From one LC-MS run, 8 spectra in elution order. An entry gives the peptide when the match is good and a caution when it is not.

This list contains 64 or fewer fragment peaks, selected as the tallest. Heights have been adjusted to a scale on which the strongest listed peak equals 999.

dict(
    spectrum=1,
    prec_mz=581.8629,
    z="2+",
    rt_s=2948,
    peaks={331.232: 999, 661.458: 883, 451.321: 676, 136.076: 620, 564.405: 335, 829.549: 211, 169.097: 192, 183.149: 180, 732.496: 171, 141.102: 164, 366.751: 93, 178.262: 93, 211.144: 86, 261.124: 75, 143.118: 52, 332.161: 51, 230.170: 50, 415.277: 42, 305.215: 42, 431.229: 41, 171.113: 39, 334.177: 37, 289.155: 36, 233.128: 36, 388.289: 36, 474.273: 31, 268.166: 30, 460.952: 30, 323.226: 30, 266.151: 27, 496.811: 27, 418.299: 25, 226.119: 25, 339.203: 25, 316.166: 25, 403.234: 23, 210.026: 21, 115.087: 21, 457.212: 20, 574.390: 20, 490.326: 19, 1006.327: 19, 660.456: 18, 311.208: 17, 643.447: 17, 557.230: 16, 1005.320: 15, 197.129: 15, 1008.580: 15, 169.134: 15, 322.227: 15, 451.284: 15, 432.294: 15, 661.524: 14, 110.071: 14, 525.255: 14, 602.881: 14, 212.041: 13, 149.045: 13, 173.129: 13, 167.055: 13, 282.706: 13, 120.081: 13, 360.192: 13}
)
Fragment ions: 451.321 = y1 +K(tmtpro); 564.405 = y2 +L; 661.458 = y3 +P; 732.496 = y4 +A; 366.751 = y4²⁺; 829.549 = y5 +P; 415.277 = y5²⁺; 496.811 = y6²⁺ +Y; 171.113 = b2 +GL; 334.177 = b3 +Y; 431.229 = b4 +P; 643.447 = y3-H2O; 316.166 = b3-H2O; 143.118 = a2; 403.234 = a4; 141.102 = int PA-CO; 169.097 = int PA; 183.149 = int PL-CO; 211.144 = int PL; 233.128 = int YP-CO; 261.124 = int YP; 266.151 = int PAP; 332.161 = int YPA; 136.076 = immonium Y; 305.215 = intact tag
Candidates: {"GLYPAPLK(tmtpro)": "99%"}
Backbone bonds with an ion: 6 of 7
Protein match: Trifunctional enzyme subunit alpha, mitochondrial (Hadha, Q8BMS1)

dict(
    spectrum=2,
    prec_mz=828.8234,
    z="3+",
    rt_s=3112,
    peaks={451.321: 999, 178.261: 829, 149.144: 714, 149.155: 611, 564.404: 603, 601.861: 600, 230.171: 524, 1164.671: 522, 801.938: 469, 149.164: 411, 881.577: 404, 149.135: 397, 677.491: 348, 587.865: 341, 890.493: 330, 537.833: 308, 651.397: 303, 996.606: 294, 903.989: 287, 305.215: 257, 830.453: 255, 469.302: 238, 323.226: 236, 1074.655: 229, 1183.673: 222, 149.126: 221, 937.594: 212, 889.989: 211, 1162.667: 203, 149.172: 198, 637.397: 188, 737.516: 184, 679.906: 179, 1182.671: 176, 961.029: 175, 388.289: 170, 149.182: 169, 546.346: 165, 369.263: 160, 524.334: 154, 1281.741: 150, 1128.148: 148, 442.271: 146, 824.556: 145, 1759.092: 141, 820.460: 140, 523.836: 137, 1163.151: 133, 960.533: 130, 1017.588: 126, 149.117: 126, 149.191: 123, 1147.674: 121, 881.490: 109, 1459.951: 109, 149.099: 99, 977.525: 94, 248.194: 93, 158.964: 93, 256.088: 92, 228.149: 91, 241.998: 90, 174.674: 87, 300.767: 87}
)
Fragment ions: 451.321 = y1 +K(tmtpro); 564.404 = y2 +L; 677.491 = y3 +L; 824.556 = y4 +F; 881.577 = y5 +G; 996.606 = y6 +D; 1182.671 = y8 +GE; 1281.741 = y9 +V; 737.516 = b1 +(tmtpro)-K(tmtpro); 369.263 = b1²⁺; 937.594 = b3 +AE; 469.302 = b3²⁺; 1074.655 = b4 +H; 537.833 = b4²⁺; 601.861 = b5²⁺ +Q; 651.397 = b6²⁺ +V; 679.906 = b7²⁺ +G; 801.938 = b9²⁺ +ED; 830.453 = b10²⁺ +G; 903.989 = b11²⁺ +F; 960.533 = b12²⁺ +L; 1164.671 = y8-H2O; 305.215 = intact tag; 961.029 = b12²⁺ iso1; 1183.673 = y8 iso1
Candidates: {"(tmtpro)-K(tmtpro)AEHQVGEDGFLLK(tmtpro) isolated at M+1": "99%"}
Backbone bonds with an ion: 12 of 13

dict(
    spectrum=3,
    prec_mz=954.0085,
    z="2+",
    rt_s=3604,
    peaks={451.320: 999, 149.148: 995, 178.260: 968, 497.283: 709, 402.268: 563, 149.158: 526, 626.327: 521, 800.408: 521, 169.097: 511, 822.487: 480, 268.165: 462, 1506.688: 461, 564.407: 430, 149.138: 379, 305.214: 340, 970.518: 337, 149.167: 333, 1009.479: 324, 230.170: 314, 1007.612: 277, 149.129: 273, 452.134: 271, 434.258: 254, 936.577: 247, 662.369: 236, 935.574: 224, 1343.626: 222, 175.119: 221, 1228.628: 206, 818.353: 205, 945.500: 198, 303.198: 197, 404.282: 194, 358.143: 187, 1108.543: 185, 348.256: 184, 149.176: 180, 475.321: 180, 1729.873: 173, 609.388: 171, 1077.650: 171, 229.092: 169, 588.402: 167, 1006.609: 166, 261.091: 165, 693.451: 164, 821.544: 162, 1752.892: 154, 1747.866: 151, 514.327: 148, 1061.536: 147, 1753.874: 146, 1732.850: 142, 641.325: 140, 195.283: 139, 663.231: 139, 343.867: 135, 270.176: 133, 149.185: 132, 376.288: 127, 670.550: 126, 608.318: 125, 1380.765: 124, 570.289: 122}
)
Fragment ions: 451.320 = y1 +K(tmtpro); 564.407 = y2 +L; 693.451 = y3 +E; 822.487 = y4 +E; 935.574 = y5 +I; 1006.609 = y6 +A; 1077.650 = y7 +A; 261.091 = b2 +ME; 358.143 = b3 +P; 1343.626 = b13; 945.500 = p-NH3²⁺; 305.214 = intact tag; 936.577 = y5 iso1
Candidates: {"MEPAVSSQAAIEELK(tmtpro)": "99%"}
Backbone bonds with an ion: 9 of 14
Protein match: SH3 domain-containing kinase-binding protein 1 (Sh3kbp1, Q8R550)

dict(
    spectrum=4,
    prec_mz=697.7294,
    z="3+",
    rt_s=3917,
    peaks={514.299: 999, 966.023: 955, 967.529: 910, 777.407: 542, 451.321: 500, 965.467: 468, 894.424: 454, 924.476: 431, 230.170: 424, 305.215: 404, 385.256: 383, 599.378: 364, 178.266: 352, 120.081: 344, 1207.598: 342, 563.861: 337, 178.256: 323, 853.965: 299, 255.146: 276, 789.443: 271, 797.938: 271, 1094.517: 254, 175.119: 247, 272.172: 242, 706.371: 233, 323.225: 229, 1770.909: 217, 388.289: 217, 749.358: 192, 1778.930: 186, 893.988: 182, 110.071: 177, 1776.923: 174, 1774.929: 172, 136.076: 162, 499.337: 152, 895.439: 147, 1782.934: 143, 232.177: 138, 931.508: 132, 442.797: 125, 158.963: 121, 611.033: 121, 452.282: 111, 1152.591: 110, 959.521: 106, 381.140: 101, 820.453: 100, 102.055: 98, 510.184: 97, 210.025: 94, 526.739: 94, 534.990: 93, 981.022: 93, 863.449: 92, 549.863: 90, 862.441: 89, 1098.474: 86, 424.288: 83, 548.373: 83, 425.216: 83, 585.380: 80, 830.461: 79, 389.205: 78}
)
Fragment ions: 175.119 = y1 +R; 272.172 = y2 +P; 385.256 = y3 +L; 514.299 = y4 +E; 894.424 = y8; 965.467 = y9 +A; 1094.517 = y10 +E; 1207.598 = y11 +L; 820.453 = y12²⁺ +K(tmtpro); 452.282 = b1 +(tmtpro)-F; 442.797 = b2²⁺ +K(tmtpro); 499.337 = b3²⁺ +L; 563.861 = b4²⁺ +E; 599.378 = b5²⁺ +A; 789.443 = b9²⁺; 853.965 = b10²⁺ +E; 255.146 = y2-NH3; 424.288 = a1; 381.140 = int PDAD(-h2o); 510.184 = int PDAD(-h2o)E; 102.055 = immonium E; 120.081 = immonium F; 305.215 = intact tag
Candidates: {"(tmtpro)-FK(tmtpro)LEAPDAD(-h2o)ELPR": "45%", "(tmtpro)-FK(tmtpro)LEAPD(-h2o)ADELPR": "40%"}
Protein match: Aconitate hydratase, mitochondrial (Aco2, Q99KI0)

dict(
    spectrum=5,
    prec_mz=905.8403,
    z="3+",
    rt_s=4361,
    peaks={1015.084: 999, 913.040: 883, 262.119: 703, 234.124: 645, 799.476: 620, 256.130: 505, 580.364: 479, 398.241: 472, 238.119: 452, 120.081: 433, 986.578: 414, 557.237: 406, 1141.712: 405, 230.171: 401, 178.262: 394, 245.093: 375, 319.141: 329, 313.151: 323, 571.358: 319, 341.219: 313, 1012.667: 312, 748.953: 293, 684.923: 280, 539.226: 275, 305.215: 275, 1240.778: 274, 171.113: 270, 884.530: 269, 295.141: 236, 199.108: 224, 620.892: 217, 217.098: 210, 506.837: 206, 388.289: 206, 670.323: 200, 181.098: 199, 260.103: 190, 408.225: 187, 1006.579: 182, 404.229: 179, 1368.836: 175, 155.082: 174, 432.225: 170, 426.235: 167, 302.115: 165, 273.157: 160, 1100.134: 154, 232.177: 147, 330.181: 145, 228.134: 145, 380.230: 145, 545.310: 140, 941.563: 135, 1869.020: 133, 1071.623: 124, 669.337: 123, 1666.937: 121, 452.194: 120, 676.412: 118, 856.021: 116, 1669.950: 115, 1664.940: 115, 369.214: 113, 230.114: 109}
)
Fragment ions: 580.364 = y2 +K(tmtpro)E; 1012.667 = y3 +K(tmtpro); 506.837 = y3²⁺; 1141.712 = y4 +E; 571.358 = y4²⁺; 1240.778 = y5 +V; 620.892 = y5²⁺; 1368.836 = y6 +Q; 684.923 = y6²⁺; 748.953 = y7²⁺ +Q; 799.476 = y8²⁺ +T; 856.021 = y9²⁺ +L; 884.530 = y10²⁺ +G; 913.040 = y11²⁺ +G; 986.578 = y12²⁺ +F; 1015.084 = y13²⁺ +G; 1071.623 = y14²⁺ +I; 1100.134 = y15²⁺ +G; 262.119 = b2 +NF; 319.141 = b3 +G; 676.412 = y6-NH3²⁺; 1006.579 = y13-NH3²⁺; 245.093 = b2-NH3; 302.115 = b3-NH3; 557.237 = b6-NH3; 669.337 = b7-H2O; 670.323 = b7-NH3; 234.124 = a2; 155.082 = int GP; 171.113 = int GI; 181.098 = int PT-H2O; 199.108 = int PT; 228.134 = int QV; 230.114 = int TQ; 238.119 = int GPT-H2O; 256.130 = int GPT; 313.151 = int GPTG; 369.214 = int PTGI; 426.235 = int PTGIG; 120.081 = immonium F; 305.215 = intact tag
Candidates: {"NFGPTGIGFGGLTQQVEK(tmtpro)K(tmtpro)E": "99%"}
Backbone bonds with an ion: 16 of 19
Protein match: Cysteine and glycine-rich protein 3 (Csrp3, P50462)

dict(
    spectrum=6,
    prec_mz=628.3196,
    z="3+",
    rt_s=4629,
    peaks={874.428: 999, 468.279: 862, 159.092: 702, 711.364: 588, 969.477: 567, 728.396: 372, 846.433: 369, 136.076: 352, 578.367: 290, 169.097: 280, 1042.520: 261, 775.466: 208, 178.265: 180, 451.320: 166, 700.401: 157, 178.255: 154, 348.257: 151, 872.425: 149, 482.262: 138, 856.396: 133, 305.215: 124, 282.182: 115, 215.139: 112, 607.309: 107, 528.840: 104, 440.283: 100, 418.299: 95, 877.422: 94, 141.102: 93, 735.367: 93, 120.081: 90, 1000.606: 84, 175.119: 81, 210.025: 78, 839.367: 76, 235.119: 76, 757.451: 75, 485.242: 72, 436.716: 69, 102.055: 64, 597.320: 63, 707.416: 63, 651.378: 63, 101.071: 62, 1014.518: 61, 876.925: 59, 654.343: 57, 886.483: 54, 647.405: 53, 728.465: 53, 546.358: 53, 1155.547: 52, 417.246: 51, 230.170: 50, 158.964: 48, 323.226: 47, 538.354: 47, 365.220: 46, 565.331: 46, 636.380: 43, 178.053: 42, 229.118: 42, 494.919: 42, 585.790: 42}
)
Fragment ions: 607.309 = y5; 735.367 = y6 +Q; 872.425 = y7 +H; 436.716 = y7²⁺; 969.477 = y8 +P; 485.242 = y8²⁺; 1155.547 = y9 +W; 468.279 = b1 +(tmtpro)-Y; 565.331 = b2 +P; 728.396 = b3 +Y; 229.118 = y2-NH3; 440.283 = a1; 700.401 = a3; 101.071 = immonium Q; 136.076 = immonium Y; 159.092 = immonium W; 305.215 = intact tag
Candidates: {"(tmtpro)-YPYWPHQPIENL plus a sodium ion in place of a proton (+21.982 Da), site not determined": "90%"}
Protein match: ATP synthase peripheral stalk subunit d, mitochondrial (Atp5pd, Q9DCX2)

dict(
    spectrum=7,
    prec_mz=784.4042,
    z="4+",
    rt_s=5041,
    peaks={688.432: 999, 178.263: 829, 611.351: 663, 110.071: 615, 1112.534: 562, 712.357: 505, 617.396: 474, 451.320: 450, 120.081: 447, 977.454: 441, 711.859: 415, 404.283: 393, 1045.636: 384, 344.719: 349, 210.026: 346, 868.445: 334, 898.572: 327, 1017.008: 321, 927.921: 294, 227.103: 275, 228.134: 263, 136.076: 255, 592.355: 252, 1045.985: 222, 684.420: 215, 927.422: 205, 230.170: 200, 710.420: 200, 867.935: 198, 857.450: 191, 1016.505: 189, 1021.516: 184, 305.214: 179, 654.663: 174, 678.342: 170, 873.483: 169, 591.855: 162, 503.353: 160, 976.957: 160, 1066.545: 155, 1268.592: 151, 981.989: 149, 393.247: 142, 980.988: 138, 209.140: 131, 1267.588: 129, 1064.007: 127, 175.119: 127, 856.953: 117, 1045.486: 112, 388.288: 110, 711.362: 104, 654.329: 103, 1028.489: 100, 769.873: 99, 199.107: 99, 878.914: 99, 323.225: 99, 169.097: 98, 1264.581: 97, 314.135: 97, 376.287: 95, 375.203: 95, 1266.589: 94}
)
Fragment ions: 451.320 = y1 +K(tmtpro); 611.351 = y2 +C(cam); 710.420 = y3 +V; 873.483 = y4 +Y; 711.859 = y9²⁺; 927.422 = y13²⁺; 976.957 = y14²⁺ +V; 1045.486 = y15²⁺ +H; 404.283 = b1 +(tmtpro)-V; 503.353 = b2 +V; 617.396 = b3 +N; 688.432 = b4 +A; 898.572 = b6 +PI; 1045.636 = b7 +F; 591.855 = b8²⁺ +H; 856.953 = b13²⁺; 980.988 = b15²⁺ +PE(na); 1016.505 = b16²⁺ +A; 654.329 = y8-H2O²⁺; 376.287 = a1; 169.097 = int AP; 110.071 = immonium H; 120.081 = immonium F; 136.076 = immonium Y; 305.214 = intact tag; 712.357 = y9²⁺ iso1; 857.450 = b13²⁺ iso1; 927.921 = y13²⁺ iso1; 1017.008 = b16²⁺ iso1; 1045.985 = y15²⁺ iso1
Candidates: {"(tmtpro)-VVNAPIFHVNSDDPEAVMYVC(cam)K(tmtpro) + a sodium ion in place of a proton (+21.982 Da) (site open)": "90%"}
Protein match: 2-oxoglutarate dehydrogenase complex component E1 (Ogdh, Q60597)

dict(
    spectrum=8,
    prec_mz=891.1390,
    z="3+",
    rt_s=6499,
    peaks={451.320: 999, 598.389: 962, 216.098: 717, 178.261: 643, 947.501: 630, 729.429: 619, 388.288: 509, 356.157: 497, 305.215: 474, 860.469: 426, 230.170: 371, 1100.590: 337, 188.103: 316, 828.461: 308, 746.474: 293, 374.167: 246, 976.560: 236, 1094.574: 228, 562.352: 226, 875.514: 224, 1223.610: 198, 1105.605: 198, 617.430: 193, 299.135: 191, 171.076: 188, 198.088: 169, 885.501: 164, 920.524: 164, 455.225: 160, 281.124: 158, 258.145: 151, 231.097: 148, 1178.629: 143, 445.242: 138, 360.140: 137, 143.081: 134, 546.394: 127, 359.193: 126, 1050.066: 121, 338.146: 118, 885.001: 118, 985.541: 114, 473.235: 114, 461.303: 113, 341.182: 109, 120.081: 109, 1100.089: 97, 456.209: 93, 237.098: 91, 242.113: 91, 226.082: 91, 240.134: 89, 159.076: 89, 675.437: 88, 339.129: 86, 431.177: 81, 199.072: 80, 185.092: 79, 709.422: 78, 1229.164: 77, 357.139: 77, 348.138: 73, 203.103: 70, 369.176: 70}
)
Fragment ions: 451.320 = y1 +K(tmtpro); 598.389 = y2 +F; 729.429 = y3 +M; 860.469 = y4 +M; 947.501 = y5 +S; 1094.574 = y6 +F; 1223.610 = y7 +E; 828.461 = y8²⁺ +K(tmtpro); 885.001 = y9²⁺ +L; 920.524 = y10²⁺ +A; 1100.089 = y13²⁺ +TEE; 216.098 = b2 +NT; 374.167 = b4 +TG; 473.235 = b5 +V; 198.088 = b2-H2O; 199.072 = b2-NH3; 299.135 = b3-H2O; 356.157 = b4-H2O; 357.139 = b4-NH3; 455.225 = b5-H2O; 456.209 = b5-NH3; 188.103 = a2; 445.242 = a5; 159.076 = int TG; 185.092 = int TT-H2O; 203.103 = int TT; 231.097 = int TE; 240.134 = int TGV-H2O; 258.145 = int TGV; 359.193 = int TTGV; 360.140 = int TEE; 431.177 = int TEEA; 546.394 = int LK(tmtpro); 562.352 = int K(tmtpro)E; 617.430 = int ALK(tmtpro); 675.437 = int LK(tmtpro)E; 709.422 = int K(tmtpro)EF; 746.474 = int EALK(tmtpro); 120.081 = immonium F; 305.215 = intact tag; 885.501 = y9²⁺ iso1
Candidates: {"NTTGVTEEALK(tmtpro)EFSMMFK(tmtpro)": "99%"}
Backbone bonds with an ion: 13 of 17
Protein match: Spectrin alpha chain, non-erythrocytic 1 (Sptan1, P16546)

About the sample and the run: The sample derives from Mus musculus. Sample conditions: material: heart. Proteins were proteolysed with trypsin. Which instrument and fragmentation? Orbitrap Fusion Lumos and HCD.